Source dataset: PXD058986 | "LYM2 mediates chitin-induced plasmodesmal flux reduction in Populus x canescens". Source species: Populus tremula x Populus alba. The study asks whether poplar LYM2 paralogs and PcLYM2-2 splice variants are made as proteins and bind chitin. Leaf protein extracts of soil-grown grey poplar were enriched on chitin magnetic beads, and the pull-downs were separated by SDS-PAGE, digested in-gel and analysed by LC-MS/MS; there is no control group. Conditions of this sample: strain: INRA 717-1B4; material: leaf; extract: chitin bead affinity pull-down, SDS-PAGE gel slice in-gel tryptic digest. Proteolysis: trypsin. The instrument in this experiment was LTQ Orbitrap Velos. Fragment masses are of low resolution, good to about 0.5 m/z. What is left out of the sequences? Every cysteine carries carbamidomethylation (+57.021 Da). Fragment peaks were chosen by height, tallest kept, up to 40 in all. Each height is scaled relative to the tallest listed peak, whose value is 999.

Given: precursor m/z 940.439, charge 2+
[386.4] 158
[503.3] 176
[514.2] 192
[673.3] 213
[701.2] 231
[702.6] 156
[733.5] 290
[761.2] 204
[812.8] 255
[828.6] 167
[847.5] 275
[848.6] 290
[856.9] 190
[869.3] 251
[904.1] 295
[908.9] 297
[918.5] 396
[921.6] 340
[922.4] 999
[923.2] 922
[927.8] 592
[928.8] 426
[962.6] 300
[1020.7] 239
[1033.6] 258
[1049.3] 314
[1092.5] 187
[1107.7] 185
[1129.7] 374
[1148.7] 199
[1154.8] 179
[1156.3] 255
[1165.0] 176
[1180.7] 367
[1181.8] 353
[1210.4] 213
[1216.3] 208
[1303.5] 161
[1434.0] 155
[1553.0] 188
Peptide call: (fo)-EVEQWFATQTEELNK
Chance of being right: 90%
Modifications: formylation on the N-terminus | Elemental formula: C83H122N20O30 | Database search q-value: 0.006 | Residues whose order the peaks leave open: E1-V2, T8-Q9, T10-E11, E12-K15
Peaks accounted for: 503.3 (y(4)) | 733.5 (y(6)) | 962.6 (y(8)) | 1033.6 (y(9)) | 1180.7 (y(10)) | 812.8 (y(13)++) | 386.4 (b(3)) | 514.2 (b(4)) | 847.5 (b(6)) | 918.5 (b(7))